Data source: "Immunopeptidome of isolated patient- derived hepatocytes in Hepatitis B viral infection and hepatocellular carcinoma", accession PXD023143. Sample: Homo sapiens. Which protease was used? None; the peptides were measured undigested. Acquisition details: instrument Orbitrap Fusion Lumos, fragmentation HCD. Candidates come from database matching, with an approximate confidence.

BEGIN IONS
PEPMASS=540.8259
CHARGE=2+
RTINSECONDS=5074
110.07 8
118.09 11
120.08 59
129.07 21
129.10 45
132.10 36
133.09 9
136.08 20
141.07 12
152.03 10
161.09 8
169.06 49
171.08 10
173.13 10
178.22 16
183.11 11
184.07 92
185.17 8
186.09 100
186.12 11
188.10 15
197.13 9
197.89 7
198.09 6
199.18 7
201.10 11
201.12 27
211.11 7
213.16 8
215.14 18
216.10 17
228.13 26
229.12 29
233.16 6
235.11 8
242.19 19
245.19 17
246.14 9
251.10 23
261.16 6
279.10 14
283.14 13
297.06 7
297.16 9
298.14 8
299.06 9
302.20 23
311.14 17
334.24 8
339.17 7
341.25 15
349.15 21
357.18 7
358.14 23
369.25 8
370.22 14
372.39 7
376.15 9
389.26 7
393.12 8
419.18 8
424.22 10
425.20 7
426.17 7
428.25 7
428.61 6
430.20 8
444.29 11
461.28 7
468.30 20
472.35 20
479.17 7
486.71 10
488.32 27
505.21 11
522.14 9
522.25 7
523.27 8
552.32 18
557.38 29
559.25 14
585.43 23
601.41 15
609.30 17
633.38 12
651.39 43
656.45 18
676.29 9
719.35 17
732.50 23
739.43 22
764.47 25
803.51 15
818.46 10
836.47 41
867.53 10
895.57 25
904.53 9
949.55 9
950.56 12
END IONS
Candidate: GQYFLKVLI (0.99)
Modified residues: none
Chemical formula: C54H85N11O12
Mass error: -0.6 ppm
Explained intensity: 33%
Backbone bonds with an ion: 6 of 8
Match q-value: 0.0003
From protein: RNA-binding protein Nova-1 (NOVA1, P51513)
Protein positions: 48-56
Taxon: Homo sapiens
Neutral mass: 1079.637 Da
Peak assignments: 186.09 -> b2, 120.08 -> imm(F), 169.06 -> b2-NH3, 836.47 -> b7, 132.10 -> y1, 488.32 -> int. FLKV, 895.57 -> y7, 585.43 -> y5, 732.50 -> y6, 349.15 -> b3, 136.08 -> imm(Y), 472.35 -> y4, 552.32 -> int. YFLK, 245.19 -> y2, 609.30 -> b5, 341.25 -> int. LKV, 424.22 -> int. YFL, 818.46 -> b7-H2O, 949.55 -> b8, 389.26 -> int. FLK